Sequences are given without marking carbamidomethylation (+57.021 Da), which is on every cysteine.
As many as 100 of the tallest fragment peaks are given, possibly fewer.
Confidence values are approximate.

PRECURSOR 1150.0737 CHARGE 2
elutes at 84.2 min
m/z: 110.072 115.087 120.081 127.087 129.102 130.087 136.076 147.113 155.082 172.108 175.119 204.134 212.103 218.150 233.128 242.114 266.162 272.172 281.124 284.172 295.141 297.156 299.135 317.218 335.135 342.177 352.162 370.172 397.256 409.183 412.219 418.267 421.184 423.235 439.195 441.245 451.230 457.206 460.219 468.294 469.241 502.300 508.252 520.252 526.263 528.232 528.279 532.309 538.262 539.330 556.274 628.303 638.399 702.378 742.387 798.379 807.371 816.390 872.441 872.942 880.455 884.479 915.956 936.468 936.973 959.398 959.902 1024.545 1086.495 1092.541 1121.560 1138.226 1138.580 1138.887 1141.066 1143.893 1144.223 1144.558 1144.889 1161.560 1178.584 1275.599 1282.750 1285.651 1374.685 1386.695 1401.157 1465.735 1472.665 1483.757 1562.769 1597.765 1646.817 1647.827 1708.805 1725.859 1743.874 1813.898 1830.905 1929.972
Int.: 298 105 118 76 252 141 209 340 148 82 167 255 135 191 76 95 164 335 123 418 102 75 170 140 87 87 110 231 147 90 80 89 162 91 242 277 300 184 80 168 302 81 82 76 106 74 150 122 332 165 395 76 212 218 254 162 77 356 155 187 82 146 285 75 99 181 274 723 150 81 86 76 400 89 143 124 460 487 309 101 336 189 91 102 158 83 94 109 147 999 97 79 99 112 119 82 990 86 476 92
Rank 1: GPGSAVSPYPTFNPSSDVAALHK 99%
Chemical formula: C103H155N27O33
Calculated monoisotopic mass: 2298.1281 Da
Error: +2.1 ppm
Share of listed intensity explained: 62%
Bond coverage: 19 of 22
From protein: Annexin A1 (ANXA1, P04083)
Residues: 31-53
Observed mass: 2298.133 Da
Order not fixed by the main ion series: P14-D17
What each peak is: y14+ 1483.757 | y16+ 1743.874 | y10+ 1024.545 | y17+ 1830.905 | y2+ 284.172 | y11+ 1138.580 | b7+ 556.274 | b9+ 816.390 | y1+ 147.113 | b7-H2O+ 538.262 | b6+ 469.241 | b6-H2O+ 451.230 | H immonium 110.072 | y17++ 915.956 | a6+ 441.245 | y14++ 742.387 | y1-H2O+ 129.102 | b5+ 370.172 | y6+ 638.399 | Y immonium 136.076 | b13+ 1275.599 | y16++ isotope 872.942 | b4+ 299.135 | y4+ 468.294 | y5+ 539.330 | y2-H2O+ 266.162 | b9-H2O+ 798.379 | y16++ 872.441 | a7+ 528.279 | b2+ 155.082 | y3+ 397.256 | precursor-H2O++ 1141.066 | y1-NH3+ 130.087 | b3+ 212.103 | b4-H2O+ 281.124 | F immonium 120.081 | y15+ isotope 1647.827 | b5-H2O+ 352.162 | y14-H2O+ 1465.735 | y12+ 1285.651 | b12+ 1161.560 | y15+ 1646.817 | PGS internal 242.114 | y18+ 1929.972 | a5+ 342.177 | y22++ 1121.560 | y13+ 1386.695 | y16-H2O+ 1725.859 | PGSAV internal 412.219 | PTFN internal 460.219 | a2+ 127.087

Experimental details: The sample material stems from Homo sapiens. Fragmented using HCD.